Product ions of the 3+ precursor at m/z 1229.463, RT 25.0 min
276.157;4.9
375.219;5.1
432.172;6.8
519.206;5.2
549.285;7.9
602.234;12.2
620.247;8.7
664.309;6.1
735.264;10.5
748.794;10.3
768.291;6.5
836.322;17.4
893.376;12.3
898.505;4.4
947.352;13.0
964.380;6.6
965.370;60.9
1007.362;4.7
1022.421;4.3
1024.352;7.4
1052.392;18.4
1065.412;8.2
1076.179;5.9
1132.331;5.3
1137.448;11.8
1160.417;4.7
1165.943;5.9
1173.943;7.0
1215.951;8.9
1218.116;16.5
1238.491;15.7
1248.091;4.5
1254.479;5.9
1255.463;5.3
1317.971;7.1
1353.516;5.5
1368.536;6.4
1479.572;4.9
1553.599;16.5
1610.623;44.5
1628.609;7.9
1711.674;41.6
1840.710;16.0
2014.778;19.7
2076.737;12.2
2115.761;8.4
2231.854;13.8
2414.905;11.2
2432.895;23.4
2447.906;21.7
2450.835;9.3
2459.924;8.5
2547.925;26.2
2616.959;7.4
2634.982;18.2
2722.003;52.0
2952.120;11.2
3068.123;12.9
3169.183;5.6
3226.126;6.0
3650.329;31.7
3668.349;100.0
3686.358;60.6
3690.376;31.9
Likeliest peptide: NSTESTDTESSDSDTDSSETGGEETDEDNDSSVEK (confidence 99%)
PTMs: none; Theoretical neutral mass: 3685.3638 Da; Explained intensity: 65%; Cleavages seen: 25 of 34; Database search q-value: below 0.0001; Protein: Protein starmaker-like isoform X1 (LOC113062029, A0A6P6LS37); Residues: 434-468; Precursor neutral mass: 3685.367 Da
Identified fragments: 965.370 [b9], 3686.358 [parent], 2722.003 [y26], 1610.623 [y15], 1711.674 [y16], 2547.925 [y24], 2432.895 [y23], 2014.778 [y19], 1052.392 [b10], 2634.982 [y25], 836.322 [b8], 1553.599 [y14], 1840.710 [y17], 1238.491 [y11], 947.352 [b9-H2O], 893.376 [y8], 602.234 [b6-H2O], 2076.737 [b20], 1137.448 [y10], 2414.905 [y23-H2O], 2952.120 [y28], 735.264 [b7], 748.794 [y13 2+], 620.247 [b6], 2115.761 [b21-H2O], 1065.412 [y20 2+], 549.285 [y5], 2616.959 [y25-H2O], 1317.971 [y25 2+], 432.172 [b4], 964.380 [y18 2+], 768.291 [y14-H2O 2+], 664.309 [y6], 1254.479 [b12], 519.206 [b5], 375.219 [y3], 1479.572 [y13-NH3], 276.157 [y2], 1022.421 [y9]

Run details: The proteins underwent trypsin digestion. Tandem mass spectra were obtained on timsTOF Pro.